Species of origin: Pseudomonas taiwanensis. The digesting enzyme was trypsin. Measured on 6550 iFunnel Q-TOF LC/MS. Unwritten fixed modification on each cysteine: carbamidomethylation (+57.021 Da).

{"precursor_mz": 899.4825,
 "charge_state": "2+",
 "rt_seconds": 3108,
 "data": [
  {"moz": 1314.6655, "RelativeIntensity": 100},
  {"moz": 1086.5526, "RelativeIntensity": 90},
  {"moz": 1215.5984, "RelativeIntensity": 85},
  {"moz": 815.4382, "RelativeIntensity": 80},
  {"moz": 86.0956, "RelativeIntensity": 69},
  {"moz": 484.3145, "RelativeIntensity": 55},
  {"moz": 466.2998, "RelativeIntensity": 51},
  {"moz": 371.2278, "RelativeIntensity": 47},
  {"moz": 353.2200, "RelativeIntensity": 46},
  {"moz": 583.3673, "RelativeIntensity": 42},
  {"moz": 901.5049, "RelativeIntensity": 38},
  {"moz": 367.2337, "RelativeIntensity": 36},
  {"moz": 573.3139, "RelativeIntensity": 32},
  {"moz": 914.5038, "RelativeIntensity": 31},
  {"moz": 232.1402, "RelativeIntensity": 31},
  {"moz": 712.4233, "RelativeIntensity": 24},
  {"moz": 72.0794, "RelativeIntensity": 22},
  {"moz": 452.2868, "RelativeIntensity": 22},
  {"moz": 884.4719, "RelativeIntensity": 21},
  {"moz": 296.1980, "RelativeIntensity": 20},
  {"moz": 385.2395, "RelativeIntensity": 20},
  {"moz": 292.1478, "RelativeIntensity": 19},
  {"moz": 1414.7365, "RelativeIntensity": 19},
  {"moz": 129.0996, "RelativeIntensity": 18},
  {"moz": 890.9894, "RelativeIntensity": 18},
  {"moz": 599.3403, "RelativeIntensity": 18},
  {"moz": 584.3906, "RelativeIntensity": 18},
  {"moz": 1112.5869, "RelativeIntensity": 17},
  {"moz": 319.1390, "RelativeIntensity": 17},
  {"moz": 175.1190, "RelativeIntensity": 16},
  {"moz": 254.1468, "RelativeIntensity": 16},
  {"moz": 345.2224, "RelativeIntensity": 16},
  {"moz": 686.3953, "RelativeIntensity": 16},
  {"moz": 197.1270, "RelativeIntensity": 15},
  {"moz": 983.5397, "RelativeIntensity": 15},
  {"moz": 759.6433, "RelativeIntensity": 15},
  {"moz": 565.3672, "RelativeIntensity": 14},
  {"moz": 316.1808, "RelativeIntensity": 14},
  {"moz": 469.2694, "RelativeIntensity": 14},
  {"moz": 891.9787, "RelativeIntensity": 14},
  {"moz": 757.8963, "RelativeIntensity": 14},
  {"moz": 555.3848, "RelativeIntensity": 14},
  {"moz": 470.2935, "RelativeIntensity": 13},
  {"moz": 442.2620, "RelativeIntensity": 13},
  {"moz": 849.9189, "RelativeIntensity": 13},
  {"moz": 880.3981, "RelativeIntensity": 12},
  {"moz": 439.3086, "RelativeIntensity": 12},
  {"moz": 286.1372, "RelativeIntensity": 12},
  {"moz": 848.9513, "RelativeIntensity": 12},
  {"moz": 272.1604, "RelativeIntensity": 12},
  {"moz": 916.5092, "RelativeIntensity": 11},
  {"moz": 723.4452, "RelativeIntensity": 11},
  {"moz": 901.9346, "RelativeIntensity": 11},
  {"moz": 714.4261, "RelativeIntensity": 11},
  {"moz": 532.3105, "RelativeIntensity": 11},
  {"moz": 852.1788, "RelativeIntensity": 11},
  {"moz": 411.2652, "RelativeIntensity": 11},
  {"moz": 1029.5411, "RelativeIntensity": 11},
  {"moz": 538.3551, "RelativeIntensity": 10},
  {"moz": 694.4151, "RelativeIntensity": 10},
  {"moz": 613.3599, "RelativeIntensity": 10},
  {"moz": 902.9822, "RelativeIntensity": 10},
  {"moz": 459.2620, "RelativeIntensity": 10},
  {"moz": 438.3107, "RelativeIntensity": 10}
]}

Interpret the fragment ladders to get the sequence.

The precursor, m/z 899.4825 with charge state 2+, has neutral mass 1796.950 Da.

Reading from the C-terminal end, the y series starts at water plus a proton (19.018):
y1 175.1190: +156.1012 = R
y2 232.1402: +57.0212 = G
y3 345.2224: +113.0822 = L/I
y4 459.2620: +114.0396 = N
y5 573.3139: +114.0519 = N
y6 686.3953: +113.0814 = L/I
y7 815.4382: +129.0429 = E
y8 914.5038: +99.0656 = V
y9 1029.5411: +115.0373 = D
y10 1086.5526: +57.0115 = G
y11 1215.5984: +129.0458 = E
y12 1314.6655: +99.0671 = V
Taking the last y ion from MH+ leaves 483.29 = a gap of unknown composition

Here is the b series, read from the N-terminus and starting from a proton (1.007):
b? 385.2395: +384.2322 = a gap of unknown composition
b? 484.3145: +99.0750 = V
b? 712.4233: +228.1088 = a gap consistent with D + L/I, or E + V, or M + P
b? 884.4719: +172.0486 = a gap consistent with D + G
b? 983.5397: +99.0678 = V
b? 1112.5869: +129.0472 = E

What the steps support is [gap 384.2322]VVEGDVELNNLGR; they leave the rest open. L = Leu or Ile.

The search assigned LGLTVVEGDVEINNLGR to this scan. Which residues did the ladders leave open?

- LGLT: calculated 384.237, observed 384.2322
Peptide mass: 1796.963 Da (calculated).

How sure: secure
Fragment ions:
175.1190 → y(1)
232.1402 → y(2)
345.2224 → y(3)
459.2620 → y(4)
573.3139 → y(5)
686.3953 → y(6)
815.4382 → y(7)
914.5038 → y(8)
1029.5411 → y(9)
1086.5526 → y(10)
1215.5984 → y(11)
1314.6655 → y(12)
757.8963 → y(14)++
385.2395 → b(4)
484.3145 → b(5)
712.4233 → b(7)
884.4719 → b(9)
983.5397 → b(10)
1112.5869 → b(11)
367.2337 → b(4)-H2O
466.2998 → b(5)-H2O
565.3672 → b(6)-H2O
694.4151 → b(7)-H2O
272.1604 → internal GLT
371.2278 → internal GLTV
72.0794 → imm. V
86.0956 → imm. L/I